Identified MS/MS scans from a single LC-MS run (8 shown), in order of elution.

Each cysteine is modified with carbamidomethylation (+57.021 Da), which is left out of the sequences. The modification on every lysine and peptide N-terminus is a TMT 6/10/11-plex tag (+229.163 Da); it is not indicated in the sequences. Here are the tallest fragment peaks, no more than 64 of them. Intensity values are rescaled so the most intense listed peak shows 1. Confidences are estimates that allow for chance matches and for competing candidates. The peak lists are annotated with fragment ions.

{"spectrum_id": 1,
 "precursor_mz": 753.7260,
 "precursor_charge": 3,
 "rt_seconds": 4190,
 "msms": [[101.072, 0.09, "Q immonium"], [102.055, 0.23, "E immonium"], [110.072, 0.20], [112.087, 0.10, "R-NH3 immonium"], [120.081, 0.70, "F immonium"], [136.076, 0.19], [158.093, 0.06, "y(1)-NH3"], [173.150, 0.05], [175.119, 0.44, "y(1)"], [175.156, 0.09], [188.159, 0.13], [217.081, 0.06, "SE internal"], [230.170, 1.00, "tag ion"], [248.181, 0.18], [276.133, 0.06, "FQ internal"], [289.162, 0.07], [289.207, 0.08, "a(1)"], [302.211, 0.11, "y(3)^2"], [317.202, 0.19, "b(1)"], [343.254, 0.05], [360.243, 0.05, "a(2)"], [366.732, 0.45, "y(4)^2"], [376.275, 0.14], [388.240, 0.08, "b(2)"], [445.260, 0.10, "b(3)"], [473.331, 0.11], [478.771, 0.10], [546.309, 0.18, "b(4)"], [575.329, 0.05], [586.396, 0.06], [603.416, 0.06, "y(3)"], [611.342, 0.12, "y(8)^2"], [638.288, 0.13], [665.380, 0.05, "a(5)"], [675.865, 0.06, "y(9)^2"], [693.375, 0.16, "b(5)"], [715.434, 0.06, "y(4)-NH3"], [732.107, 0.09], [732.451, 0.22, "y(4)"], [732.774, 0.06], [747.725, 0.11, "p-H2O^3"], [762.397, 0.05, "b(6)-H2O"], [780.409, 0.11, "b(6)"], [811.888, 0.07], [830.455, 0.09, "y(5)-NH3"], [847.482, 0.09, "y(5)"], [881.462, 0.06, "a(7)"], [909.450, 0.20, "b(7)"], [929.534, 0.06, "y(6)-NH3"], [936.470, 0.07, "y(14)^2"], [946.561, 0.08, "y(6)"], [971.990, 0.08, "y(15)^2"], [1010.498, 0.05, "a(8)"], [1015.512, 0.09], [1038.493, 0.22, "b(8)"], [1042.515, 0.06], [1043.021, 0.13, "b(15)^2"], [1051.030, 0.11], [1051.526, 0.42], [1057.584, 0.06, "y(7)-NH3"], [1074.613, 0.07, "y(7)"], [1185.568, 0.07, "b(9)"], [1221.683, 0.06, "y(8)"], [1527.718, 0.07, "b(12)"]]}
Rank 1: SAGTFSEEFQVDEAKR (almost certain)
Molecular formula: C93[13C]8H157N23[15N]2O33 | Bond coverage: 14 of 15 | Source protein: Pregnancy zone protein (LOC506828, F1MJK3) | Measured neutral mass: 2258.156 Da

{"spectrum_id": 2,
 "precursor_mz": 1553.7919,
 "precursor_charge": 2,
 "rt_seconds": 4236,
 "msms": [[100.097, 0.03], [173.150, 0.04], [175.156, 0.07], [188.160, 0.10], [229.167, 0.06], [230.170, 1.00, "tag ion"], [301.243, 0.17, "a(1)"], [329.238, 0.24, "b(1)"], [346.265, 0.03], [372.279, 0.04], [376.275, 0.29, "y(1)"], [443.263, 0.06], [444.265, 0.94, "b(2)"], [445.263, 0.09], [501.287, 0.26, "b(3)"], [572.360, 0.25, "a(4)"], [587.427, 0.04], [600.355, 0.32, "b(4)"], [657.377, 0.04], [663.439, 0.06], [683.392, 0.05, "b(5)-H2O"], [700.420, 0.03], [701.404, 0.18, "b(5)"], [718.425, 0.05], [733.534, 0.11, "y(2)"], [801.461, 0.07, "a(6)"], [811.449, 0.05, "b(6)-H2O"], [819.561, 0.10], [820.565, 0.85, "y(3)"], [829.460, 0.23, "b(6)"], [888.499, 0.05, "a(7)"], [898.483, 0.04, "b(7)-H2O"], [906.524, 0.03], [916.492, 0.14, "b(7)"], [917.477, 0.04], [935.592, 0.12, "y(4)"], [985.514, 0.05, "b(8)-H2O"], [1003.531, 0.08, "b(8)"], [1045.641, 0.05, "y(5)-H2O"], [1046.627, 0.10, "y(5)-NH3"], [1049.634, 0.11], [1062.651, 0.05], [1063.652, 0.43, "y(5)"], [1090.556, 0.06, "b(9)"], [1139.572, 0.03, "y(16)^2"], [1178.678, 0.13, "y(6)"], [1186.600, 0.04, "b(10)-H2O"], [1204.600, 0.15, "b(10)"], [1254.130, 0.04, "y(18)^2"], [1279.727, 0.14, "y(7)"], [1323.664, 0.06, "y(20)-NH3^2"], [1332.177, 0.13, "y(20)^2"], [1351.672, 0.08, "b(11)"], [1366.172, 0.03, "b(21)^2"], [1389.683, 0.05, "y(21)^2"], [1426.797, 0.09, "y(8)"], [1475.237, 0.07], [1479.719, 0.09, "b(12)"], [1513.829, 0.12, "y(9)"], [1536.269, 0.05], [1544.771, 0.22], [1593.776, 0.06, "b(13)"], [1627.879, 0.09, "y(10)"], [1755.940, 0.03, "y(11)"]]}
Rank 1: VDGVTQSSSNFQNSFTDQDSKK (almost certain)
Molecular formula: C124[13C]12H215N32[15N]3O47 | Bond coverage: 21 of 21 | Measured neutral mass: 3105.569 Da

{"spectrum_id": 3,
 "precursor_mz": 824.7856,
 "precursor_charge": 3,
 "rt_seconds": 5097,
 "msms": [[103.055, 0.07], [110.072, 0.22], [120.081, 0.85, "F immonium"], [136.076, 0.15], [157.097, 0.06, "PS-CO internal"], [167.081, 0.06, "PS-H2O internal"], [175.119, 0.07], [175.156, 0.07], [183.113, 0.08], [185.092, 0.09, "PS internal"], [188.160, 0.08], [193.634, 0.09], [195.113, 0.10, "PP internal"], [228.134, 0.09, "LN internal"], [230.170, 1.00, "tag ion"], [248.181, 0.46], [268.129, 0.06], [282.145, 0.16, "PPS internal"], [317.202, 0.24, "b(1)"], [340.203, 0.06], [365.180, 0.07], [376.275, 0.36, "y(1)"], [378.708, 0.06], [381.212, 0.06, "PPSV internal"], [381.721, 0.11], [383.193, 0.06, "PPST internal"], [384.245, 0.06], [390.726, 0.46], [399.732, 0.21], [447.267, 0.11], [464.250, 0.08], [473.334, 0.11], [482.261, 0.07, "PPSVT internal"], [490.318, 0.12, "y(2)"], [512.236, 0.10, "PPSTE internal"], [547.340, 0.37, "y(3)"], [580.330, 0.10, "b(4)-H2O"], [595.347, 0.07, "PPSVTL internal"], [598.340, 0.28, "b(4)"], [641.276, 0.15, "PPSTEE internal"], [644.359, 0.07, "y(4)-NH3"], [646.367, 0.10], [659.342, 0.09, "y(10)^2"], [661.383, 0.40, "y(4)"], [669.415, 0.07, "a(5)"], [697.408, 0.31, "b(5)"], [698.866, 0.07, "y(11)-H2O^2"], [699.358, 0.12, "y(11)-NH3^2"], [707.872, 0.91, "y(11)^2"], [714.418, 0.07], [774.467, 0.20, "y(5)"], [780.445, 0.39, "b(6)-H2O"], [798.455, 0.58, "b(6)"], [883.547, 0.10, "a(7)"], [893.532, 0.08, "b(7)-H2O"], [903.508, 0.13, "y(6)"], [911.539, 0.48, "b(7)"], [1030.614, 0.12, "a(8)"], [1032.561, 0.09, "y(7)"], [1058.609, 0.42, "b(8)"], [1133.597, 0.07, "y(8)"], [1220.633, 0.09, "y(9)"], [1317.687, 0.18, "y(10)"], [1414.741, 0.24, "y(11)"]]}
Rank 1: SPPSVTLFPPSTEELNGNK (almost certain)
Molecular formula: C105[13C]8H180N24[15N]2O35 | Bond coverage: 16 of 18 | Measured neutral mass: 2471.335 Da

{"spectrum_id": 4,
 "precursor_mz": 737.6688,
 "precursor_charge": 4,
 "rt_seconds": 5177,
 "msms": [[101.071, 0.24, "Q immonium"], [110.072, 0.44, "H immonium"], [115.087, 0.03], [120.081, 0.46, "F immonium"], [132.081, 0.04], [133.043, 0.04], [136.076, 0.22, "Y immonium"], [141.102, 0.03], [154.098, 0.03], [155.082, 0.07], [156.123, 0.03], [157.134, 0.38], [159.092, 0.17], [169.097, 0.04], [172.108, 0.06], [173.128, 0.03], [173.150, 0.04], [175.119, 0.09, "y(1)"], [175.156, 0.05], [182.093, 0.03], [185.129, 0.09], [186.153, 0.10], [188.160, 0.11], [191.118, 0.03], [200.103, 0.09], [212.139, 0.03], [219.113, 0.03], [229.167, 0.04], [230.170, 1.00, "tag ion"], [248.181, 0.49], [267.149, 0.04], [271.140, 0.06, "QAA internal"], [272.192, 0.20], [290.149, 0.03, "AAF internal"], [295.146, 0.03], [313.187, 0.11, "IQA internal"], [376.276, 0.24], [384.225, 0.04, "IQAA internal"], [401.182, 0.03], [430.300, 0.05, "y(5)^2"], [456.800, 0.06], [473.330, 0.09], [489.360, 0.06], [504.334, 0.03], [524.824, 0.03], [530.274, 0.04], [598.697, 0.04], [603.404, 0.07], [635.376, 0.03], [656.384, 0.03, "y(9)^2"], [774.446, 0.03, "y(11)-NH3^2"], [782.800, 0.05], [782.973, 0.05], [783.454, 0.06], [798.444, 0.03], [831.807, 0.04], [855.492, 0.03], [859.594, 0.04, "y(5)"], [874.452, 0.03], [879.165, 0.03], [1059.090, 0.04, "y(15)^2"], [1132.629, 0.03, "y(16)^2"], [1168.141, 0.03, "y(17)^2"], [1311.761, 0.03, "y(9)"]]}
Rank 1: AIQAAFFYLEPRHAEDKLITR (highly likely)
Molecular formula: C131[13C]8H217N33[15N]2O35 | Bond coverage: 6 of 20 | Measured neutral mass: 2946.646 Da

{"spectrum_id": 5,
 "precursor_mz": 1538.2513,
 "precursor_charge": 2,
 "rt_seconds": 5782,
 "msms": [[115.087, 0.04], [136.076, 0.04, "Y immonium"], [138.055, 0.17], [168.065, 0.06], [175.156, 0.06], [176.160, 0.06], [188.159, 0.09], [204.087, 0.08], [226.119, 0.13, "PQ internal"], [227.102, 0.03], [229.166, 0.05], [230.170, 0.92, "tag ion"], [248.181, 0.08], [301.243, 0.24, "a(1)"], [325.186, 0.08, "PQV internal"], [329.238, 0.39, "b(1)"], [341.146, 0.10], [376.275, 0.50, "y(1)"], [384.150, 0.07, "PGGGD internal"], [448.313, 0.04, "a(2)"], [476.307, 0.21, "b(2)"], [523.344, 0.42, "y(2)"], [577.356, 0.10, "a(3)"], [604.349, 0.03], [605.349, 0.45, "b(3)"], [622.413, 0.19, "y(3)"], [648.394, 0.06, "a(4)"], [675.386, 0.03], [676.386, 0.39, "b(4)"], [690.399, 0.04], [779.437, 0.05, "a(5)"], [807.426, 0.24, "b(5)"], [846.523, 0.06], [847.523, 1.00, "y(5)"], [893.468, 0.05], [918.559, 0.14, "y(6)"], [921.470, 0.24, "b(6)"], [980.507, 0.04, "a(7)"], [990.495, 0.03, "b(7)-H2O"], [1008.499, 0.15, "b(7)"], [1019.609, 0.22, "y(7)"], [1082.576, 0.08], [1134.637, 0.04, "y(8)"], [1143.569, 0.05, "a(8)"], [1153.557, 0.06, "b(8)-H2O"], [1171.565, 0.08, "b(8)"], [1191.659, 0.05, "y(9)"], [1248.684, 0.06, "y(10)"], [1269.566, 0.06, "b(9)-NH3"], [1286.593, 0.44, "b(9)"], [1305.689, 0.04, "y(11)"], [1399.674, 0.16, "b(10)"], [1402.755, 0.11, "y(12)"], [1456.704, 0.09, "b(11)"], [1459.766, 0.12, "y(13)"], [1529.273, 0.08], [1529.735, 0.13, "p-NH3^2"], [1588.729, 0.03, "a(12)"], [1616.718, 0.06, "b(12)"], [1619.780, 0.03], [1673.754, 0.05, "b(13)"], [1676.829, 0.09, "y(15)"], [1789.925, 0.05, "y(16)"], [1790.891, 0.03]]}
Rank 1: VFEAMNSYDLGCGPGGGDTAPQVFK (almost certain)
Molecular formula: C130[13C]8H209N31[15N]2O42S2 | Bond coverage: 23 of 24 | Measured neutral mass: 3074.488 Da

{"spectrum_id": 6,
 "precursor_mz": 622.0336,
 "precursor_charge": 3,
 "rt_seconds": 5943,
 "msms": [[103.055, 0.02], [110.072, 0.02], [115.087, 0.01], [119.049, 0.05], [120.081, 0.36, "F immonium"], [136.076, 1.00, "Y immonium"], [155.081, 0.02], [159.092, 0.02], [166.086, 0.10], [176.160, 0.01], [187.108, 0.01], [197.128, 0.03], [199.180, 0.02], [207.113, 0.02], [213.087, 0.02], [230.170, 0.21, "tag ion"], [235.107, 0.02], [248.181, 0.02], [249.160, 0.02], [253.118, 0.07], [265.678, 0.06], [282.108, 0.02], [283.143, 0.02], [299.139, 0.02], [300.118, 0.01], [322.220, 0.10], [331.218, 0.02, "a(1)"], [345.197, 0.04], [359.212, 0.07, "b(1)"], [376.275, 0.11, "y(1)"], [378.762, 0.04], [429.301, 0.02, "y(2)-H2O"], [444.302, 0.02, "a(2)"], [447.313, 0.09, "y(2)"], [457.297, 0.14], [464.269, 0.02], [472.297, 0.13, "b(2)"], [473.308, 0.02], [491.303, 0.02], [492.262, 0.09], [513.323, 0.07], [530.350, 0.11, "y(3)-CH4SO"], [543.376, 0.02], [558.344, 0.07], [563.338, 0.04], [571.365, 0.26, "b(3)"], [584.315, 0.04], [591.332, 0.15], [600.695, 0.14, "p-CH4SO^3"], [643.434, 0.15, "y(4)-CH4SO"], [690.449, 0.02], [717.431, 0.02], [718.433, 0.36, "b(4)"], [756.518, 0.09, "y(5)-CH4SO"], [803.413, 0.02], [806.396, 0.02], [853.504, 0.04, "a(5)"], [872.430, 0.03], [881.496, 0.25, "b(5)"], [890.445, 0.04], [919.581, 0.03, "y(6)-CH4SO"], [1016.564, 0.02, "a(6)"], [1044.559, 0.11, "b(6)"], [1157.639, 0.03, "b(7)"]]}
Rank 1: ELVFYYLIM[Oxidation]AK (highly likely)
Molecular formula: C85[13C]8H144N14[15N]2O21S | Bond coverage: 9 of 10 | Source protein: Alpha-2-macroglobulin (A2M, Q7SIH1) | Measured neutral mass: 1863.079 Da

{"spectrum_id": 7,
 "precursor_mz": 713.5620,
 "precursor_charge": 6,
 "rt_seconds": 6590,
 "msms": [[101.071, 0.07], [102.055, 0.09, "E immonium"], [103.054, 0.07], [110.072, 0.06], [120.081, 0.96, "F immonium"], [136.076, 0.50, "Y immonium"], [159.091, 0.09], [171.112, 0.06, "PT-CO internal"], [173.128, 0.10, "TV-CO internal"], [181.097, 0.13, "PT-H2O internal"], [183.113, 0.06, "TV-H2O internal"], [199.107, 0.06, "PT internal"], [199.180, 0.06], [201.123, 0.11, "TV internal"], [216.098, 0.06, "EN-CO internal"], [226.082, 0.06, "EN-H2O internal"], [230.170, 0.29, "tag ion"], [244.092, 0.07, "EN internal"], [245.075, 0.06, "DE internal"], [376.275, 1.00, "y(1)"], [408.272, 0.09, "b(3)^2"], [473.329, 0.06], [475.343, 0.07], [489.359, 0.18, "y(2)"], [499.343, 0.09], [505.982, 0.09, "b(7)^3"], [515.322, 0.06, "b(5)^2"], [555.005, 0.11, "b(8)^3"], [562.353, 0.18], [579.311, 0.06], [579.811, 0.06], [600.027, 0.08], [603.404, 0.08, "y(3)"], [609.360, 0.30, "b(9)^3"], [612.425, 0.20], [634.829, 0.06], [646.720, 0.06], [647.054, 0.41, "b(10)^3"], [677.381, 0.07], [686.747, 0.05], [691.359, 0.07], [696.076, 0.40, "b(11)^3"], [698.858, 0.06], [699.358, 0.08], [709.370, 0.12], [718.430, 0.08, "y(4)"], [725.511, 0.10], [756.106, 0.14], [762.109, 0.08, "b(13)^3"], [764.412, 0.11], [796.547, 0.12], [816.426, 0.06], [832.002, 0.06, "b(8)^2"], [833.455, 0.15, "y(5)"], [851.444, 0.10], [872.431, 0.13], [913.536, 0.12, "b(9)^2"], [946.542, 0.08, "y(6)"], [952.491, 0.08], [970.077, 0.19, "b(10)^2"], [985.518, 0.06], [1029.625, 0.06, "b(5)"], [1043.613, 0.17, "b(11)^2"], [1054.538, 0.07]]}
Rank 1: LKDVDKEFYLFPTVFDENESLLLDDNIK (almost certain)
Molecular formula: C187[13C]16H315N37[15N]4O58 | Bond coverage: 14 of 27 | Source protein: ferroxidase (CP, A0A3Q1NJB1) | Measured neutral mass: 4275.328 Da

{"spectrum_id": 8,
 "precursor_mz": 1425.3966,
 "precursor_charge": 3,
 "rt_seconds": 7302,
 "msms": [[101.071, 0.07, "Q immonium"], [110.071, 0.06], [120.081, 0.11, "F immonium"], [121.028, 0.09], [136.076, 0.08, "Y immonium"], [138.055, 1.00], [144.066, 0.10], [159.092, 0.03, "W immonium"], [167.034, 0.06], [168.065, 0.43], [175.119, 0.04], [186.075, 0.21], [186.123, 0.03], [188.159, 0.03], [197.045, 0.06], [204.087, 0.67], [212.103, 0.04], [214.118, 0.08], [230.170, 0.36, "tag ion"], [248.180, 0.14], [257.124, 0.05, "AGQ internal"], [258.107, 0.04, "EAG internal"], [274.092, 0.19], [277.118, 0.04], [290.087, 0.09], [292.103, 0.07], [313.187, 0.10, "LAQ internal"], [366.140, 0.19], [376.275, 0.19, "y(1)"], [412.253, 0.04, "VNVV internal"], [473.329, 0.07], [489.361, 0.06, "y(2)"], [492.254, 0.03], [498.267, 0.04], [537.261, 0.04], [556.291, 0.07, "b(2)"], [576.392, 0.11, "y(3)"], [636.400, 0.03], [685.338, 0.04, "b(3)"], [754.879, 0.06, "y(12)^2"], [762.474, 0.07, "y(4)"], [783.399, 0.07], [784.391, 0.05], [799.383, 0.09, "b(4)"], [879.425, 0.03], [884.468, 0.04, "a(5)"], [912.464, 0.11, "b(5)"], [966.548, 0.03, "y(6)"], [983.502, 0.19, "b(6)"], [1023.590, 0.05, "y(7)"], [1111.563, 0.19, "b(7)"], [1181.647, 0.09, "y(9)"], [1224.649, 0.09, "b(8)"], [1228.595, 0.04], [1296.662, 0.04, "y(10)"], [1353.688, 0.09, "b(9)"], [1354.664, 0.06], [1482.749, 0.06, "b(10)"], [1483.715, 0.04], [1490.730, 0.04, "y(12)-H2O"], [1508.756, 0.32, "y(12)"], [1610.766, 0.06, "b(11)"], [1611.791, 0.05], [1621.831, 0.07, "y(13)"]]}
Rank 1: YYENLAQLEEQFEAGQVNVVVIPDDGTGGFWSLK (almost certain)
Molecular formula: C190[13C]8H295N43[15N]2O60 | Bond coverage: 20 of 33 | Measured neutral mass: 4273.168 Da

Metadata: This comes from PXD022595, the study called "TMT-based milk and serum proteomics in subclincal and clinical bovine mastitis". Origin (species): Bos taurus. The sample: material: serum. The digesting enzyme was trypsin. The experiment used Q Exactive as its mass spectrometer.